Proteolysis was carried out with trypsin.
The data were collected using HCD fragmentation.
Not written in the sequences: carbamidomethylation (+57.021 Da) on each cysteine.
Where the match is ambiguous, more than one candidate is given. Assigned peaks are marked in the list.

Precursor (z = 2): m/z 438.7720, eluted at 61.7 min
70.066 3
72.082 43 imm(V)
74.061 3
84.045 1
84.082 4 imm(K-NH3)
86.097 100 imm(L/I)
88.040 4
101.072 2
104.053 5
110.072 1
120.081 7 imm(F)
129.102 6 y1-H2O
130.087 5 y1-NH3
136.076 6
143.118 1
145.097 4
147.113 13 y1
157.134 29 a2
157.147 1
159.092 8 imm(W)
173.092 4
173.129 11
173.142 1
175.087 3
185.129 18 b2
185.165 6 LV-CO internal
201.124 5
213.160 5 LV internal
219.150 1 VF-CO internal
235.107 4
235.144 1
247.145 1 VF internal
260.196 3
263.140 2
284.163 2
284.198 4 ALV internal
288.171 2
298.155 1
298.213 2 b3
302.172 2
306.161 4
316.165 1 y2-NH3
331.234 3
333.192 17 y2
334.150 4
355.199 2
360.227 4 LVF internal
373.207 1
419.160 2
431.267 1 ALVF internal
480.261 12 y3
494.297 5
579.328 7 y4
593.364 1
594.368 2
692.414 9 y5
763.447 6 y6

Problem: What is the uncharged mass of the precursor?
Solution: In daltons, 875.529, from (m/z − 1.00728) × 2.

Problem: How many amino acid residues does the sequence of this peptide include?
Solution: The peptide has 7 residues.

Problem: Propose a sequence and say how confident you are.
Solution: LALVFWK 0.99
Probable second peptide in the scan: TVTAMDVVYALK, 3+, precursor 437.57. Ions: b2 201.124, y2 260.196, b3 302.172, y3 331.234, b4 373.207, y4 494.297, y5 593.364